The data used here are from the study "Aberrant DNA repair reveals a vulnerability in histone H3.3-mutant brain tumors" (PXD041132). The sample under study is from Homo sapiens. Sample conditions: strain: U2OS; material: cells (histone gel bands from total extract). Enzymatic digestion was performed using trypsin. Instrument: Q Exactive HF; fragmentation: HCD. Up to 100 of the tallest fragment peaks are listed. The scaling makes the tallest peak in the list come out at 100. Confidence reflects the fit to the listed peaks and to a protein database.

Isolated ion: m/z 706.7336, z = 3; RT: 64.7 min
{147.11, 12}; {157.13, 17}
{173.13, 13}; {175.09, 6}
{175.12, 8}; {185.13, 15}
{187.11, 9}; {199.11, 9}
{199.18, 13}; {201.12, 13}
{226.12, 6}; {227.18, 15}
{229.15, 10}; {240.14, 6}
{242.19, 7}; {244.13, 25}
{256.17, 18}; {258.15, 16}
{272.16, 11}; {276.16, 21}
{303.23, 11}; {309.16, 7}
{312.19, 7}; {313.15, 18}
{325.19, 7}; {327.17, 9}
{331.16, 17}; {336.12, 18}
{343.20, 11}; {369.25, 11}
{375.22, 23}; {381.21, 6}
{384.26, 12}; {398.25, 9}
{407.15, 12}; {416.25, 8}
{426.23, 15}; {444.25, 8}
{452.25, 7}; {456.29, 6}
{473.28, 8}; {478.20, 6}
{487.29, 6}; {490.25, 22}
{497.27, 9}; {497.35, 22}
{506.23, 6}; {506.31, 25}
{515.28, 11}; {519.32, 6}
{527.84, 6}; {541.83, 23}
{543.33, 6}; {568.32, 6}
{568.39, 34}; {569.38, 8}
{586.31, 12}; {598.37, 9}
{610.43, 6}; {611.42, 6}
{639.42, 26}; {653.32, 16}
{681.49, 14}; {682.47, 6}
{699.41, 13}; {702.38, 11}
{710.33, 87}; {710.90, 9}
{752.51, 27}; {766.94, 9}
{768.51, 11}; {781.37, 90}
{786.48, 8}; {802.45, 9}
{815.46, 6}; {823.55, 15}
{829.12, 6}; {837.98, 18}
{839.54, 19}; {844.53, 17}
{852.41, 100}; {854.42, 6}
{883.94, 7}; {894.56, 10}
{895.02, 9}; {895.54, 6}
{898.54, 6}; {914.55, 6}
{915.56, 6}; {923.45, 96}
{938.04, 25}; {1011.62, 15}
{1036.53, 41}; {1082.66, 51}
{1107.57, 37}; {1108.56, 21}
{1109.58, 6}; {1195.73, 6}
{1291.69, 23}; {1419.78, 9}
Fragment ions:
ion	m/z
y1	147.11
y2	276.16
y3	375.22
y4	490.25
y5	653.32
y6	710.33
y7	781.37
y8	852.41
y9	923.45
y10	1036.53
y11	1107.57
y12	1291.69
y13	1419.78
y14(2+)	766.94
y15(2+)	802.45
y16(2+)	837.98
y18(2+)	938.04
b3	244.13
b4	331.16
b5	444.25
b6	515.28
b8	699.41
b10	1011.62
b10(2+)	506.31
b11	1082.66
b11(2+)	541.83
b12(2+)	598.37
y2-18	258.15
b3-18	226.12
b4-18	313.15
b5-18	426.23
b6-18	497.27
b7-18	568.32
a5	416.25
a6	487.29
LA-28 internal	157.13
SL-28 internal	173.13
LA internal	185.13
VS internal	187.11
SL internal	201.12
LK internal	242.19
K(+56.03)A internal	256.17
SLA internal	272.16
GYD internal	336.12
SLAA internal	343.20
K(+56.03)AL internal	369.25
KK(+56.03)A internal	384.26
ALKK(+56.03) internal	497.35
Putative peptide: SGVSLAALKK(+56.03)ALAAAGYDVEK
Match confidence: fairly confident, 90%
Competing matches: none in contention
Formula: C95H160N24O30; Monoisotopic mass: 2117.1732 Da; Error: +2.7 ppm; Stretches of unproven order: S1-V3